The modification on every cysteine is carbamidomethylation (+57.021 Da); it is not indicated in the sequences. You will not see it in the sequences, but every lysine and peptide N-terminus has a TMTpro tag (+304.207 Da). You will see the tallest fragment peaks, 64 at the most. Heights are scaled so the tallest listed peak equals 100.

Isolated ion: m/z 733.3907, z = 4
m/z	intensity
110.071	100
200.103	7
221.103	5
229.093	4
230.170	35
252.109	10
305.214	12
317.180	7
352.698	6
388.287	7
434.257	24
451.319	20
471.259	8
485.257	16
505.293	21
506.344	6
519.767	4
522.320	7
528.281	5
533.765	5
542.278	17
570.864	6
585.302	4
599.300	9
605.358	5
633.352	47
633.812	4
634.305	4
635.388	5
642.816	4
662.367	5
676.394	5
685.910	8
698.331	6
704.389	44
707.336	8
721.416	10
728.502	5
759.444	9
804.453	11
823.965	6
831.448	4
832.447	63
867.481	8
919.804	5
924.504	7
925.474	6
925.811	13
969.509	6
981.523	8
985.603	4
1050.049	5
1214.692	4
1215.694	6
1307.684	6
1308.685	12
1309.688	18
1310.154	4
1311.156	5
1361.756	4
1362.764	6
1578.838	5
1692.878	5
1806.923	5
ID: EAQAQHNNSEFTEEQKK
Reliability: 99%
Other candidates: none found
Modified residues: only the fixed ones
Calculated monoisotopic mass: 2929.5351 Da
Explained intensity: 70%
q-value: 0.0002
Organism: Homo sapiens
Neutral mass: 2929.534 Da
Stretches of unproven order: Q15-K16
Ions assigned:
mz,ion
451.319,y1+
506.344,y3++
570.864,y4++
635.388,y5++
685.910,y6++
759.444,y7++
823.965,y8++
867.481,y9++
924.504,y10++
981.523,y11++
1050.049,y12++
434.257,b1+
505.293,b2+
633.352,b3+
704.389,b4+
832.447,b5+
969.509,b6+
485.257,b6++
542.278,b7++
599.300,b8++
642.816,b9++
707.336,b10++
533.765,b7-NH3++
633.812,b9-H2O++
634.305,b9-NH3++
698.331,b10-H2O++
605.358,a3+
676.394,a4+
804.453,a5+
200.103,AQ internal
229.093,NN internal
252.109,HN internal
110.071,immonium H
305.214,tag ion

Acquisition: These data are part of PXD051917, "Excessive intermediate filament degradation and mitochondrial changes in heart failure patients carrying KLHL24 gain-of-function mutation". Sample source (organism): Homo sapiens. The peptides result from digestion with trypsin. Instrument = Orbitrap Exploris 480; fragmentation = HCD.